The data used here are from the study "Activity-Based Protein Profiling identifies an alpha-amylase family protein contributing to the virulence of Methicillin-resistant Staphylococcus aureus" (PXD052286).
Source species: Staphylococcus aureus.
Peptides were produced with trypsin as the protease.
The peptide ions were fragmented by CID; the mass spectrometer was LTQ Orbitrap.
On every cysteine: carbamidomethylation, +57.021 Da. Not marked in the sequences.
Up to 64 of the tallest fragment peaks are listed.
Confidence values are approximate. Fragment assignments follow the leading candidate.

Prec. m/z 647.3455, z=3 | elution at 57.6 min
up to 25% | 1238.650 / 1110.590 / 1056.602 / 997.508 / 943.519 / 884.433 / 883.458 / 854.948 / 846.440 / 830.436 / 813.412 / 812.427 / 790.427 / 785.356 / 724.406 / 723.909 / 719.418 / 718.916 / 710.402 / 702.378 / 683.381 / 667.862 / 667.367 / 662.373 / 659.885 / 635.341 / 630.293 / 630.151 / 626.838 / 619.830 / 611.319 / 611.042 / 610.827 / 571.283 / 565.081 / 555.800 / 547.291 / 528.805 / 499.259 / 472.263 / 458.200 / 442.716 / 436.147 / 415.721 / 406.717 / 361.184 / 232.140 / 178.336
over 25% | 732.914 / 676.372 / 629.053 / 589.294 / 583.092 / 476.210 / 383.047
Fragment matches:
m/z 232.140: y2
m/z 361.184: y3
m/z 406.717: y7-H2O^2+
m/z 415.721: y7^2+
m/z 442.716: b8^2+
m/z 458.200: y4-H2O
m/z 472.263: y8^2+
m/z 476.210: y4
m/z 499.259: b9^2+
m/z 528.805: y9^2+
m/z 547.291: b10-NH3^2+
m/z 555.800: b10^2+
m/z 571.283: y5-H2O
m/z 589.294: y5
m/z 610.827: b11-H2O^2+
m/z 611.319: b11-NH3^2+
m/z 619.830: b11^2+
m/z 667.367: b12-H2O^2+
m/z 667.862: b12-NH3^2+
m/z 676.372: b12^2+
m/z 702.378: y6
m/z 723.909: b13-H2O^2+
m/z 724.406: b13-NH3^2+
m/z 732.914: b13^2+
m/z 785.356: b7
m/z 790.427: b14^2+
m/z 812.427: y7-H2O
m/z 813.412: y7-NH3
m/z 830.436: y7
m/z 846.440: b15-NH3^2+
m/z 854.948: b15^2+
m/z 883.458: b16^2+
m/z 884.433: b8
m/z 943.519: y8
m/z 997.508: b9
m/z 1056.602: y9
m/z 1110.590: b10
m/z 1238.650: b11
Potential peptides:
1. AHTDVFNVLLQILDEGR 0.99
PTMs: none
Formula: C86H138N24O27
Calculated monoisotopic mass: 1939.0163 Da
Error: -0.9 ppm
Bond coverage: 10 of 16
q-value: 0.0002
Protein: Chaperone protein ClpB (clpB, Q99VB5)
Protein positions: 686-702
Species: Staphylococcus aureus
Measured neutral mass: 1939.015 Da